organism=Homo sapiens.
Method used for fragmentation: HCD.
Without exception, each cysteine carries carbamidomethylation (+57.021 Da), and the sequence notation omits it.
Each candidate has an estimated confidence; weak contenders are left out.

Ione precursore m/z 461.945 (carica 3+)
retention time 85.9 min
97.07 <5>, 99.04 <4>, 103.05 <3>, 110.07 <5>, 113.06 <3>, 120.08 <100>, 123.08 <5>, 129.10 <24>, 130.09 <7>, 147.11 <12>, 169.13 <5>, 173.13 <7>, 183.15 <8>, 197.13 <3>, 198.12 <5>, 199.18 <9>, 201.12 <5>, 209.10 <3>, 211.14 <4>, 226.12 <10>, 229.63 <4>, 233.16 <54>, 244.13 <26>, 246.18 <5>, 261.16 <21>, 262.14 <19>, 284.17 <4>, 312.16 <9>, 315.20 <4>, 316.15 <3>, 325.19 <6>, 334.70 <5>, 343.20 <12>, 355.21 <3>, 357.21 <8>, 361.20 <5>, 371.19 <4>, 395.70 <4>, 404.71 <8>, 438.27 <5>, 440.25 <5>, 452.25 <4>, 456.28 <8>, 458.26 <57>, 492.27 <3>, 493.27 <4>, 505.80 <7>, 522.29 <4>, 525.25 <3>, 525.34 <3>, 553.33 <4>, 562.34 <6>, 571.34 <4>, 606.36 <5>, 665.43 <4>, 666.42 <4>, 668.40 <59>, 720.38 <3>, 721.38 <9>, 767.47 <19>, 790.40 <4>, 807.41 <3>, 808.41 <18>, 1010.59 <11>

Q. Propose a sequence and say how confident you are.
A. FLIN(deam)KVPLPVDK
How sure: very high

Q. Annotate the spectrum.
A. Imm-F = 120.08 | y1-H2O+ = 129.10 | y1-NH3+ = 130.09 | y1+ = 147.11 | internal VP-CO = 169.13 | internal PL-CO = 183.15 | internal VP = 197.13 | internal PL = 211.14 | y4++ = 229.63 | a2+ = 233.16 | y2-H2O+ = 244.13 | b2+ = 261.16 | y2+ = 262.14 | internal PVD = 312.16 | y6++ = 334.70 | y3-H2O+ = 343.20 | internal IN(deam)K = 357.21 | y3+ = 361.20 | y4-H2O+ = 440.25 | internal IN(deam)KV = 456.28 | y4+ = 458.26 | y9++ = 505.80 | internal PLPVD = 522.29 | y5-H2O+ = 553.33 | y10++ = 562.34 | y5+ = 571.34 | y6+ = 668.40 | y7+ = 767.47 | y9+ = 1010.59

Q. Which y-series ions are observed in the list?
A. y1, y2, y3, y4, y5, y6, y7, y9 and y10.

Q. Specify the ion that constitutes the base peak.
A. At m/z 120.08 the ion is Imm-F, which denotes the immonium ion of phenylalanine.

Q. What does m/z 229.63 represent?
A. The signal at m/z 229.63 is annotated y4++: the last 4 residues (PVDK), charge 2+.